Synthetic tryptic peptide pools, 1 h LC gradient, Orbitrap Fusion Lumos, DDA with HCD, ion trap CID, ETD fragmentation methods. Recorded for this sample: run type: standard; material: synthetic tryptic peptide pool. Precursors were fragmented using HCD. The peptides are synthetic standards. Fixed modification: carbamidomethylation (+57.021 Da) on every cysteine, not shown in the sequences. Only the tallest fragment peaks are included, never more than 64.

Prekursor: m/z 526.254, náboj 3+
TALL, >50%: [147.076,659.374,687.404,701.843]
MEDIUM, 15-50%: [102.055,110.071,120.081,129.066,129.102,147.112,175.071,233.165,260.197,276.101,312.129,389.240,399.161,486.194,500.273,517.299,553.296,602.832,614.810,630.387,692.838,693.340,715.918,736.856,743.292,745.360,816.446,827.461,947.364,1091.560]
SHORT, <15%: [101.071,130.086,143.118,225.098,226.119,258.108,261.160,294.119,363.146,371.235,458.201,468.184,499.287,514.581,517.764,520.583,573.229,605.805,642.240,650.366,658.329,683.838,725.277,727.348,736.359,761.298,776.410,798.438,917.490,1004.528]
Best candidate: SSSSHSSTEGLQELK (prob. 0.99)
Modifications: none
Monoisotopic mass: 1575.7376 Da
Backbone bonds with an ion: 14 of 14
Cleavage: one end was not made by the enzyme
Residues whose order the peaks leave open: none
Peak labels: y1 at 147.112, y2 at 260.197, y3 at 389.240, y4 at 517.299, y5 at 630.387, y6 at 687.404, y7 at 816.446, y8 at 917.490, y9 at 1004.528, y10 at 1091.560, y11^2+ at 614.810, y12^2+ at 658.329, y13^2+ at 701.843, y14^2+ at 745.360, b2 at 175.071, b5 at 486.194, b6 at 573.229, b8 at 761.298, b10 at 947.364, y1-18 at 129.102, y1-17 at 130.086, y4-18 at 499.287, y4-17 at 500.273, y7-18 at 798.438, y11-18^2+ at 605.805, y13-18^2+ at 692.838, y13-17^2+ at 693.340, y14-18^2+ at 736.359, y14-17^2+ at 736.856, b5-18 at 468.184, b7-18 at 642.240, b8-18 at 743.292, a2 at 147.076, a5 at 458.201, parent-17^3+ at 520.583, internal SH at 225.098, internal QE at 258.108, internal SSH-18 at 294.119, internal SSH at 312.129, internal SSSH at 399.161, imm Q at 101.071, imm E at 102.055, imm H at 110.071